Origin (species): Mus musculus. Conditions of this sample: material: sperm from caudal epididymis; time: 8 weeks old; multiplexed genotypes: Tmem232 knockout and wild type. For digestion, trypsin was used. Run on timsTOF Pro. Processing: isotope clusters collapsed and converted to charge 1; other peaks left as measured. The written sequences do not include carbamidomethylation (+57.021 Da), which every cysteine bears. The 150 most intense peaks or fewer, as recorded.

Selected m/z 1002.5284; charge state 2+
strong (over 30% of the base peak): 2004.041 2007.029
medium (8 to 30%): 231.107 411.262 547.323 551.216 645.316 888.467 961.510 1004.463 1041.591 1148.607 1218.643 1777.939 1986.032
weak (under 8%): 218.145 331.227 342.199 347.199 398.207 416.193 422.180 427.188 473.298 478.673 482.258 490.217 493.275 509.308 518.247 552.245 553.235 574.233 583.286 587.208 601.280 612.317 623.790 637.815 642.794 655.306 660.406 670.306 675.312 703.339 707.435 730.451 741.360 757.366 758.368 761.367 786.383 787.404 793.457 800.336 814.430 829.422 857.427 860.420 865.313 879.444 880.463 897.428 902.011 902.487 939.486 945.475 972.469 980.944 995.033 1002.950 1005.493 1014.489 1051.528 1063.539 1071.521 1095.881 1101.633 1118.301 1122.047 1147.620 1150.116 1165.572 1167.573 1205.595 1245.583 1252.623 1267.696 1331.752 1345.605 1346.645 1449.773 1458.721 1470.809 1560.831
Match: SDNKEVLASVCAAITNIAK
Certainty: 90%
Competing matches: n/a
PTMs: only the fixed ones | Elemental formula: C84H146N24O30S | Mass error: +3.2 ppm | Matched intensity: 23% | Bonds covered: 6 of 18 | Organism: Mus musculus | Neutral mass: 2003.042 Da
Peak annotations: 427.19 b4-H2O, 637.82 b12²⁺, 655.31 b6-H2O, 730.45 y7, 857.43 b8, 961.51 y9, 1147.62 y11, 1218.64 y12, 1331.75 y13, 1458.72 b14, 2004.04 parent